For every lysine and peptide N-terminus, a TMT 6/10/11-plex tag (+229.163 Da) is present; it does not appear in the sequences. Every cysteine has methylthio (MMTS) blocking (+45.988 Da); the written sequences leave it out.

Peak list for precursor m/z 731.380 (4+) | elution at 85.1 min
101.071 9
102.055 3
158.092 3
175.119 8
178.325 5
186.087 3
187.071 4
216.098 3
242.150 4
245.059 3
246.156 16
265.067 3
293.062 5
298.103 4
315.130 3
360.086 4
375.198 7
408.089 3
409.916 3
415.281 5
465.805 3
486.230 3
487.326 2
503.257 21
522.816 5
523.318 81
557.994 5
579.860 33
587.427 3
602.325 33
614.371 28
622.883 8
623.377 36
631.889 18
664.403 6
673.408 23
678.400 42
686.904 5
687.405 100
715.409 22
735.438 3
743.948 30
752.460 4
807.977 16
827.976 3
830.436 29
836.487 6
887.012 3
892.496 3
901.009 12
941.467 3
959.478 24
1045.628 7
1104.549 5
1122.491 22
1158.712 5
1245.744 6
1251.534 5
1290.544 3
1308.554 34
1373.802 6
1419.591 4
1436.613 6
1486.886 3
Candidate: KLETDISQIQGEM[+31.9898]EDIVQEAR [high, 90%]
Matched intensity: 77%
Bond coverage: 19 of 20
Observed mass: 2921.491 Da
Residues whose order the peaks leave open: L2-E3
Assigned peaks:
101.071 9 Q immonium
102.055 3 E immonium
158.092 3 y_1-NH3
175.119 8 y_1
178.325 5 ?
186.087 3 int QG
187.071 4 int GE
216.098 3 int SQ
242.150 4 int QI
245.059 3 ?
246.156 16 y_2
265.067 3 ?
293.062 5 ?
298.103 4 ?
315.130 3 int QGE
360.086 4 ?
375.198 7 y_3
408.089 3 ?
409.916 3 ?
415.281 5 b_3++
465.805 3 b_4++
486.230 3 y_4-NH3
487.326 2 ?
503.257 21 y_4
522.816 5 ?
523.318 81 b_5++
557.994 5 ?
579.860 33 b_6++
587.427 3 b_1
602.325 33 y_5
614.371 28 b_7-H2O++
622.883 8 ?
623.377 36 b_7++
631.889 18 ?
664.403 6 ?
673.408 23 ?
678.400 42 b_8-H2O++
686.904 5 ?
687.405 100 b_8++
715.409 22 y_6
735.438 3 b_9-NH3++
743.948 30 b_9++
752.460 4 ?
807.977 16 b_10++
827.976 3 b_11-NH3++
830.436 29 y_7
836.487 6 b_11++
887.012 3 ?
892.496 3 b_12-NH3++
901.009 12 b_12++
941.467 3 y_8-H2O
959.478 24 y_8
1045.628 7 b_5
1104.549 5 b_15++
1122.491 22 ?
1158.712 5 b_6
1245.744 6 b_7
1251.534 5 ?
1290.544 3 ?
1308.554 34 ?
1373.802 6 b_8
1419.591 4 ?
1436.613 6 ?
1486.886 3 b_9

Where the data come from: The sample material stems from Mus musculus. The study asks how the natural compound Corylin delays aging in mice, using proteome, phosphoproteome and lysine acetylome profiling of quadriceps, kidney and liver from male and female mice. Young, aged, and aged Corylin-treated mice are compared, with samples multiplexed by TMT 10-plex labeling alongside a pooled reference channel. These runs are the phosphoproteome part. Experimental condition: strain: C57BL/6J; material: quadriceps muscle; extract: TiO2 phosphopeptide enrichment (acetyl-lysine flow-through); sex: female; mixed groups: young, aged, aged + Corylin, pooled reference. Digestion enzyme: trypsin. Data acquired on Orbitrap Fusion Lumos.